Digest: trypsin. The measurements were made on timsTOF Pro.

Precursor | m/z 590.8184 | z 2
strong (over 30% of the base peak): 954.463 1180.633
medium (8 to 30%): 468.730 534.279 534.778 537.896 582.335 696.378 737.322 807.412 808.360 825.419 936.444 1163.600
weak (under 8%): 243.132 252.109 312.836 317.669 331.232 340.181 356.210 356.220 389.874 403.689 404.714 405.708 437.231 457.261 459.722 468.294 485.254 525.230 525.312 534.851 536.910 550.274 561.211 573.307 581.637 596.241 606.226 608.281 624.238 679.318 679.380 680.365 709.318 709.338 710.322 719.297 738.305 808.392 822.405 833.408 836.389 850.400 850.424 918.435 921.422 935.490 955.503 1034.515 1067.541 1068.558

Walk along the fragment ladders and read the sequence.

Given a precursor m/z of 590.8184 and a charge of 2+, the neutral mass equals 1179.622 Da.

y ladder from the C-terminus, baseline water + proton = 19.018:
y 331.232: +312.214 = maybe R + R
y 468.294: +137.062 = H
y 525.312: +57.018 = G
y 582.335: +57.023 = G
y 696.378: +114.043 = N
y 825.419: +129.041 = E
y 954.463: +129.044 = E
y 1067.541: +113.078 = L/I
Gap between the last y ion and the whole peptide (MH+): 113.09 = L/I

b series, reading in from the N-terminus, initial value a proton (1.007):
b 356.220: +355.213 = a stretch of undetermined residues
b 485.254: +129.034 = E
b 850.400: +365.146 = a stretch of undetermined residues
b 1034.515: +184.115 = a gap that may be A + L/I (this step gives no order)
Remainder from the last b ion to MH+ minus water: 128.10 = K

The steps fix LLEENGGH<gap 184.115>K, where a mass stands for residues that they leave open. L is written for L/I.

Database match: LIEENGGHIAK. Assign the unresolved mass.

184.115 = IA (calculated 184.121)
Total: 1179.625 Da calculated, 1179.622 Da from the precursor.

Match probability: 0.99
Interpreted peaks: {"243.132": "internal-IE", "252.109": "internal-GGH", "331.232": "y3", "340.181": "y7-NH3^2", "356.220": "b3", "468.294": "y4", "468.730": "y9-H2O^2", "485.254": "b4", "525.312": "y5", "534.279": "y10^2", "534.778": "y10^2 isotope", "582.335": "y6", "696.378": "y7", "807.412": "y8-H2O", "808.392": "y8-NH3", "822.405": "a8", "825.419": "y8", "850.400": "b8", "936.444": "y9-H2O", "954.463": "y9", "1034.515": "b10", "1067.541": "y10", "1180.633": "prec"}